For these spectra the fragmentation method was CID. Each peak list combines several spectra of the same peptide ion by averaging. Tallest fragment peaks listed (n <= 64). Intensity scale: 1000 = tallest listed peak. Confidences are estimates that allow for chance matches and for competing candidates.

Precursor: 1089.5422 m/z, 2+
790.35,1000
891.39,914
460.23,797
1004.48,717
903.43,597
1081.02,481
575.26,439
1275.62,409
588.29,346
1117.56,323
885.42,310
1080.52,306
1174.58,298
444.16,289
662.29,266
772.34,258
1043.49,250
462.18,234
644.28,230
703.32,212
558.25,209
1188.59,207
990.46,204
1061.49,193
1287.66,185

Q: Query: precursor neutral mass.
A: Neutral mass: 2177.070 Da; formula: (m/z − 1.00728) × 2.

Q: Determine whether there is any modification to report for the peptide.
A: None.

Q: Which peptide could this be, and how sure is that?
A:
#1 SDTGTISQLSALLTSDQPESK | almost certain, 99%

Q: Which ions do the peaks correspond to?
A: 444.16: b5-H2O, 460.23: y4, 462.18: b5, 575.26: b6, 588.29: y5, 644.28: b7-H2O, 662.29: b7, 703.32: y6, 772.34: b8-H2O, 790.35: b8, 885.42: b9-H2O, 891.39: y8, 903.43: b9, 990.46: b10, 1004.48: y9, 1043.49: b11-H2O, 1061.49: b11, 1080.52: prec-H2O^2, 1081.02: prec-NH3^2, 1117.56: y10, 1174.58: b12, 1188.59: y11, 1275.62: y12, 1287.66: b13

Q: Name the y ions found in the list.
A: y4, y5, y6, y8, y9, y10, y11 and y12.